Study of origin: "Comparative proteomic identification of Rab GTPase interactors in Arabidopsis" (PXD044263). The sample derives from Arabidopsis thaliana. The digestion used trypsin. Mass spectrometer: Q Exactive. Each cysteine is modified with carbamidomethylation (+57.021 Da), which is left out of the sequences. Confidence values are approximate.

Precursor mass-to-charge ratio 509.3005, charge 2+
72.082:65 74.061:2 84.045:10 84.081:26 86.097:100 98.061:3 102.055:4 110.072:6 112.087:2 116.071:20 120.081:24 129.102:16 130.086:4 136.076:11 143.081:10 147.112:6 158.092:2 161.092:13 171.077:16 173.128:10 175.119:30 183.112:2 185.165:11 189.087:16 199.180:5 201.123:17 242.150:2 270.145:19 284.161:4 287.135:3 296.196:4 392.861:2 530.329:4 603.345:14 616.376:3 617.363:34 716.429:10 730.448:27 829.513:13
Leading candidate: STVISLIER
Conf.: likely, 75%
Other possibilities: STVISLLER [unlikely, 25%]
I/L variants: identical fragment masses.
Neutral mass: 1016.586 Da
Ion assignments (top candidate): [(86.097, "immonium L/I"), (72.082, "immonium V"), (617.363, "y5"), (175.119, "y1"), (730.448, "y6"), (270.145, "b3-H2O"), (201.123, "int. TV"), (189.087, "b2"), (171.077, "b2-H2O"), (161.092, "a2"), (829.513, "y7"), (84.045, "immonium E-H2O"), (173.128, "int. TV-CO"), (102.055, "immonium E"), (530.329, "y4"), (287.135, "y2-NH3"), (158.092, "y1-NH3"), (183.112, "int. TV-H2O"), (112.087, "immonium R-NH3"), (74.061, "immonium T")]